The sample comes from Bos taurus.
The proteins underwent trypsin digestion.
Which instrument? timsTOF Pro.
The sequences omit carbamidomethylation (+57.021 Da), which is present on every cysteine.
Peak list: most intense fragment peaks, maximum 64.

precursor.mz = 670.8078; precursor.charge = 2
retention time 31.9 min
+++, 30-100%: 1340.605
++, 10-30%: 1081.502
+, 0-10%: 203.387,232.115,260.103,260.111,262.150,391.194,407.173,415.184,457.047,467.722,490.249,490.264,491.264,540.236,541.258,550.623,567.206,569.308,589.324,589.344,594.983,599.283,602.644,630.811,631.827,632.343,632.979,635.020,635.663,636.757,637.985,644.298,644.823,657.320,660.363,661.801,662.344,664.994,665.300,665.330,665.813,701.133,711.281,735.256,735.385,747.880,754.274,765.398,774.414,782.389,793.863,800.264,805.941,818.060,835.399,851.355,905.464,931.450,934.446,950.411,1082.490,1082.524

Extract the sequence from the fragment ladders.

Neutral mass 1339.601 Da (precursor m/z 670.8078, 2+).

Start at 19.018 (water plus a proton) and follow the y series from the C-terminus:
y2 262.150: +243.132 = a gap consistent with D + K, or R + S
y3 391.194: +129.044 = E
y4 490.264: +99.070 = V
y5 589.324: +99.060 = V
y6 660.363: +71.039 = A
y7 774.414: +114.051 = N
y8 934.446: +160.032 = C(+57.02)
y9 1081.502: +147.056 = F
Final y -> MH+: 259.11 = a gap consistent with C(+57.02) + V, or M + Q

Starting from a proton (1.007), the b series reads from the N-terminus:
b2 260.103: +259.096 = a gap consistent with C(+57.02) + V, or M + Q
b3 407.173: +147.070 = F
b4 567.206: +160.033 = C(+57.02)
b? 851.355: +284.149 = a gap consistent with Q + R
b? 950.411: +99.056 = V
Step from the final b ion to the whole peptide (MH+ - H2O): 372.19 = a gap of unknown composition

These steps get as far as [259.096 Da]FCNAVVE[243.132 Da], leaving the gaps open.

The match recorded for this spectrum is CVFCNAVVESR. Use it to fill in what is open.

C[Carbamidomethyl]V weighs 259.099, for the gap of 259.096.
SR weighs 243.133, for the gap of 243.132.
The peptide's calculated mass is 1339.601 Da.

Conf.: 99%
Peak labels:
a2: 232.115
b2: 260.103
y2: 262.150
y3: 391.194
b3: 407.173
y8(2+): 467.722
y4: 490.264
y9(2+): 541.258
b4: 567.206
y5: 589.324
y6: 660.363
precursor-H2O(2+): 661.801
b6-NH3: 735.256
y7: 774.414
b7: 851.355
y8: 934.446
b8: 950.411
y9: 1081.502
precursor: 1340.605